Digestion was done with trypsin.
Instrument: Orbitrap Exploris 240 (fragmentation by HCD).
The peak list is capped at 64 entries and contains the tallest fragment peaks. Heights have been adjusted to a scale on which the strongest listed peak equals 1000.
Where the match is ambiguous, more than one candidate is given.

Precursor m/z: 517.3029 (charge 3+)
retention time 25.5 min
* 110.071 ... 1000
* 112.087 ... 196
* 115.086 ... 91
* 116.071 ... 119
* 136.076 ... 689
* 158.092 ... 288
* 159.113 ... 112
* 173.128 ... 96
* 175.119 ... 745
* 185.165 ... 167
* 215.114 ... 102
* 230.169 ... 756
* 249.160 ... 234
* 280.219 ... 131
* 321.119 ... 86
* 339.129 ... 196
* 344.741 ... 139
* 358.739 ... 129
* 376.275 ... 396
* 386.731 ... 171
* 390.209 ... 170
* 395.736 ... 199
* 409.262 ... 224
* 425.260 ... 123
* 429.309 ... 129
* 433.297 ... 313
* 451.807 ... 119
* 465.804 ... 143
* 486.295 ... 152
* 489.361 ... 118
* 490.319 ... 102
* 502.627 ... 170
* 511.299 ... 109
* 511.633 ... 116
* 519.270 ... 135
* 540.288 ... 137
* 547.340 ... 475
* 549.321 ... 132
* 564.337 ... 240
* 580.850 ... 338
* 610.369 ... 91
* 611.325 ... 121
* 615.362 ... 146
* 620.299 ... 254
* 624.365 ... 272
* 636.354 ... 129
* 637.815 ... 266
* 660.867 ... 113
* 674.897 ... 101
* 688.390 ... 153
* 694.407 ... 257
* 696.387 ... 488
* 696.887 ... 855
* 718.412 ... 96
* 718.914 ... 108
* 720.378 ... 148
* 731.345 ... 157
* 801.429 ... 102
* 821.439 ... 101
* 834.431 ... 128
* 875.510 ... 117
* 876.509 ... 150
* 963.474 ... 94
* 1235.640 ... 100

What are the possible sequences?
#1 [+229.1629]-K[+229.1629]ETITESAGR (99%)

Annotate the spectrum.
mz,ion
112.087,imm R-NH3
158.092,y1-NH3
175.119,y1
215.114,y2-NH3
230.169,whole tag
358.739,b2++
390.209,y4
409.262,b3++
465.804,b4++
511.299,p-H2O+++
511.633,p-H2O+++ isotope
580.850,b6++
615.362,b7-H2O++
620.299,y6
624.365,b7++
688.390,b9++
834.431,y8
963.474,y9

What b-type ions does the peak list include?
b2, b3, b4, b6, b7 and b9.

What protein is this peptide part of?
Calcium load-activated calcium channel (Tmco1, Q921L3), residues 54 to 63.

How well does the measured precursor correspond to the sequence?
Expected m/z 517.3032; deviation -0.5 ppm.

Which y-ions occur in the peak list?
y1, y4, y6, y8 and y9.